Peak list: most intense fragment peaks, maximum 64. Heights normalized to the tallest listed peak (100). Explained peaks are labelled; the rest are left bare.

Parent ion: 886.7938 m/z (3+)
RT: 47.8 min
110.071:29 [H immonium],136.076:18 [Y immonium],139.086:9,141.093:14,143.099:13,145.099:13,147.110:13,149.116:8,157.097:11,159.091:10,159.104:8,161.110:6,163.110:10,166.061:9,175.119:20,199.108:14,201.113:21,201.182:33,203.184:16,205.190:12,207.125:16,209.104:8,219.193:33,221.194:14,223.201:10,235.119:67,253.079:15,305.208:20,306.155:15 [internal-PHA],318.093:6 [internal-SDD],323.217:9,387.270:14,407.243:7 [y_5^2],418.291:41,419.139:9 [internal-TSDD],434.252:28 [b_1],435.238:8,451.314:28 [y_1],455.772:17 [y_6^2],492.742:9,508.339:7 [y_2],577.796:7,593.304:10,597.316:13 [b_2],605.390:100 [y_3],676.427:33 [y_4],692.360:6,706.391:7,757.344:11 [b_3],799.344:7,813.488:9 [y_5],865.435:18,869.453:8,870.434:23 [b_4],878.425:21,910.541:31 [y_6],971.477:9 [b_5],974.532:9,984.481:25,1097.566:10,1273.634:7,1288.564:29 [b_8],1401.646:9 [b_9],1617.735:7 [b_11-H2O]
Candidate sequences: {"(itraq8)-EYC(cam)ITSDDIFSLPHAPGK(itraq8)": "confident, 99%"}
PTMs: an iTRAQ 8-plex tag on the N-terminus, carbamidomethylation on C3 and an iTRAQ 8-plex tag on K18 | Molecular formula: C105[13C]14H184N28[15N]2O36S | Precursor mass error: -0.9 ppm | Intensity explained: 41% | From protein: thioredoxin-disulfide reductase (NADPH) (C7M84_005499, A0A3R7N326) | Neutral mass: 2657.360 Da | Residues whose order the peaks leave open: S6-D8, F10-L12

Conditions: Species of origin: Penaeus vannamei. The sample: material: hepatopancreas; treatment: white spot syndrome virus infection; time: 12 h post infection. Peptides were generated by digestion with trypsin. MS/MS acquired on Q Exactive HF.